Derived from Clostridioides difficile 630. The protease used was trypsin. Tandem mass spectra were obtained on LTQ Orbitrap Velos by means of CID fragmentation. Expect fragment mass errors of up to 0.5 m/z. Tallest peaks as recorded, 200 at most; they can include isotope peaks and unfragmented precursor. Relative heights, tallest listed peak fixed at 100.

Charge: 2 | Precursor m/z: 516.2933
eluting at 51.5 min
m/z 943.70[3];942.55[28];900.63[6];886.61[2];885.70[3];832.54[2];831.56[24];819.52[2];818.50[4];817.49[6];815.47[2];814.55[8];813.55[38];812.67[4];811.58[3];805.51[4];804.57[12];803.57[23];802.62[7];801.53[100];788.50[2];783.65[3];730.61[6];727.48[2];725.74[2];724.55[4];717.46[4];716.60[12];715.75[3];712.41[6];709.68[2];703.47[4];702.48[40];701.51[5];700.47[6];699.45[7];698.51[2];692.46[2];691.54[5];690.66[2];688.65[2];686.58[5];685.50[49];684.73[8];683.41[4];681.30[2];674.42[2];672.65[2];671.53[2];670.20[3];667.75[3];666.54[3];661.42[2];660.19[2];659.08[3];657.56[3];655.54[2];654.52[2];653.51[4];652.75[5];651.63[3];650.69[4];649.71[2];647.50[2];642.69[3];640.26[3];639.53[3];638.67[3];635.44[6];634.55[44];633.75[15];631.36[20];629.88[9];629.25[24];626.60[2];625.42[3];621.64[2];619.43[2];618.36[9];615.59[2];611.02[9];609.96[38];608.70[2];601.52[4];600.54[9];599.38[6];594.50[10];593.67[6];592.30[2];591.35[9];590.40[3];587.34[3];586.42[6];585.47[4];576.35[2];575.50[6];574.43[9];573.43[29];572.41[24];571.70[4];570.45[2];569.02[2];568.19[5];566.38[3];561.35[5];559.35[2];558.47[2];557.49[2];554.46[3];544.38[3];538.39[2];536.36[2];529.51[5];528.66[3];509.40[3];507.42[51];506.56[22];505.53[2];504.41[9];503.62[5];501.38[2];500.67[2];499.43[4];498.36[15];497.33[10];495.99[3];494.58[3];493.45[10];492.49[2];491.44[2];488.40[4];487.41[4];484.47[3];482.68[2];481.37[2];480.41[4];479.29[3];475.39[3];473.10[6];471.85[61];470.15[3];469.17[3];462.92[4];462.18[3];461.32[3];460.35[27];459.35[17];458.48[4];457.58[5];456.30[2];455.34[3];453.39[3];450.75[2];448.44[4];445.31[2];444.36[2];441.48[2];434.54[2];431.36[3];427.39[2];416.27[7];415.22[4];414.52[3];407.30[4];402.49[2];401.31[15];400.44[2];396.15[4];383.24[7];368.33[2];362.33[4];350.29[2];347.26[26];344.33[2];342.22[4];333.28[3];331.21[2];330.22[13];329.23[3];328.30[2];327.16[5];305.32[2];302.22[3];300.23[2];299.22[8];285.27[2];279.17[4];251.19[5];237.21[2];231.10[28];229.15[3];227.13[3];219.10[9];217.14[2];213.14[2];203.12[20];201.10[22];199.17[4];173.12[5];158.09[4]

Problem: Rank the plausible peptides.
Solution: MVVEIIKEA
Est. probability: 0.99
Runners-up: n/a

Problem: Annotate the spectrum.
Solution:
ion	m/z
y2-H2O	201.10
a2	203.12
y2	219.10
b2	231.10
a3	302.22
b3	330.22
y3	347.26
y7 2+	401.31
b4	459.35
y4	460.35
y4 iso1	461.32
b8 2+	471.85
p-H2O 2+	507.42
b5	572.41
y5	573.43
y5 iso1	574.43
b6	685.50
b6 iso1	686.58
y6	702.48
y6 iso1	703.47
y7	801.53
y7 iso1	802.62
b7	813.55
b7 iso1	814.55
y8	900.63
b8	942.55
b8 iso1	943.70